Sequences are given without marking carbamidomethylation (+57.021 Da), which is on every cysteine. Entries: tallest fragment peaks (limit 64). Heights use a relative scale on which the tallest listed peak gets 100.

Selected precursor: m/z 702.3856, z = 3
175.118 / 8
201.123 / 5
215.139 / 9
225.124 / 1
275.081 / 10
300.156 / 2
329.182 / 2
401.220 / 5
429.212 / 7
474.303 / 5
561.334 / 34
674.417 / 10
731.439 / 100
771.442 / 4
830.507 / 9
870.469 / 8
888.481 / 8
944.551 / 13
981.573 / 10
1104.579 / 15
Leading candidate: ELGFLGSLAICNVGISSLVR
Confidence in the match: secure, 99%
Formula: C93H157N25O28S; Theoretical neutral mass: 2104.1351 Da; Source protein: Glutamine--fructose-6-phosphate aminotransferase [isomerizing] (glmS, Q88BX8); Location: 366-385; Order taken from the database: E1-G3, F4-A9, S17-V19
Labelled peaks: 175.118 [y1], 201.123 [int. SL], 215.139 [a2], 225.124 [b2-H2O], 275.081 [int. CN], 300.156 [b3], 329.182 [int. GSLA], 429.212 [b4-H2O], 474.303 [y4], 561.334 [y5], 674.417 [y6], 731.439 [y7], 830.507 [y8], 870.469 [b9-H2O], 888.481 [b9], 944.551 [y9], 1104.579 [y10]

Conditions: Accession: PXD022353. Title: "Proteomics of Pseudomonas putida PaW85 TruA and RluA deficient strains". Species: Pseudomonas putida KT2440. The sample: strain: PaW85 (KT2440 isogenic); material: whole cells; genotype: rluA deletion; medium: M9 glucose + casamino acids; time: mid-log phase. The proteins were cleaved with trypsin. Acquisition instrument: LTQ Orbitrap XL.